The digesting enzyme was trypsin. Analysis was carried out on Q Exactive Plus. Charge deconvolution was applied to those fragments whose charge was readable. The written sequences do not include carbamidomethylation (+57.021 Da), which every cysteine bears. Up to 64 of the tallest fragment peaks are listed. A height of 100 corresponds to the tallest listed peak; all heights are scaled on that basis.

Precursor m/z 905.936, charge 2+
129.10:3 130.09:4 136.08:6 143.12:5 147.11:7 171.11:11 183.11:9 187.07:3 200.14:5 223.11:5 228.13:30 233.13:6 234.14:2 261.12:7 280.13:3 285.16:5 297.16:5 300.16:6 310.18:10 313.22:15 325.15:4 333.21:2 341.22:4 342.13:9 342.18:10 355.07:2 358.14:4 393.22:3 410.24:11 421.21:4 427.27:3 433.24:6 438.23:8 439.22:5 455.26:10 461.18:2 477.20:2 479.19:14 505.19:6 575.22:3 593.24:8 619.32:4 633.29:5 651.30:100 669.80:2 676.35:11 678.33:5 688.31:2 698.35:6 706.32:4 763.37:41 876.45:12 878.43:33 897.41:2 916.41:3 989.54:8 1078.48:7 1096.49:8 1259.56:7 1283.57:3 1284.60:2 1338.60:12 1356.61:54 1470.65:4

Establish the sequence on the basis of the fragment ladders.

At charge 2+, a precursor m/z of 905.936 gives a neutral mass of 1809.857 Da.

With water plus a proton (19.018) as the starting point, the y ladder from the C-terminus reads:
y1 147.11: +128.09 = K
y2 310.18: +163.07 = Y
y3 439.22: +129.04 = E
y5 651.30: +212.08 = a mass that would fit D + P
y7 878.43: +227.13 = a mass that would fit A + R, or L/I + N, or Q + V
y(n) 1096.49: +218.06 = a mass that would fit A + M(+15.99), or M + S
y(n) 1259.56: +163.07 = Y
y(n) 1356.61: +97.05 = P
y(n) 1470.65: +114.04 = N
Taking the last y ion from MH+ leaves 340.21 = a stretch of undetermined residues

b fragments, read from the N-terminus, starting with one proton (1.007):
b2 171.11: +170.10 = a mass that would fit A + V, or G + L/I
b3 228.13: +57.02 = G
b4 341.22: +113.09 = L/I
b5 455.26: +114.04 = N

These steps get as far as <170.10>GLNPY<218.06><227.13><212.08>EYK, leaving the gaps open. L stands for leucine or isoleucine, which have the same mass.

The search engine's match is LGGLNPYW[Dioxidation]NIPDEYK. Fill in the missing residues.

170.10: LG, 170.106 by calculation
218.06: W[Dioxidation], 218.069 by calculation
227.13: NI, 227.127 by calculation
212.08: PD, 212.080 by calculation
Its calculated mass is 1809.857 Da, and the precursor gives 1809.857.

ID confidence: 0.90
Fragment matches: 129.10 = y1-H2O+; 130.09 = y1-NH3+; 136.08 = immonium Y; 143.12 = a2+; 147.11 = y1+; 171.11 = b2+; 200.14 = a3+; 228.13 = b3+; 233.13 = internal PY-CO; 261.12 = internal PY; 285.16 = internal GLN; 310.18 = y2+; 313.22 = a4+; 341.22 = b4+; 342.13 = internal PDE; 342.18 = internal GGLN; 421.21 = y3-H2O+; 427.27 = a5+; 438.23 = b5-NH3+; 439.22 = y3+; 455.26 = b5+; 479.19 = internal PYW[Dioxidation]; 505.19 = internal PDEY; 593.24 = internal NPYW[Dioxidation]; 633.29 = y5-H2O+; 651.30 = y5+; 669.80 = y10-H2O++; 698.35 = b7-NH3+; 706.32 = internal PYW[Dioxidation]NI; 878.43 = y7+; 1078.48 = y8-H2O+; 1096.49 = y8+; 1259.56 = y9+; 1338.60 = y10-H2O+; 1356.61 = y10+; 1470.65 = y11+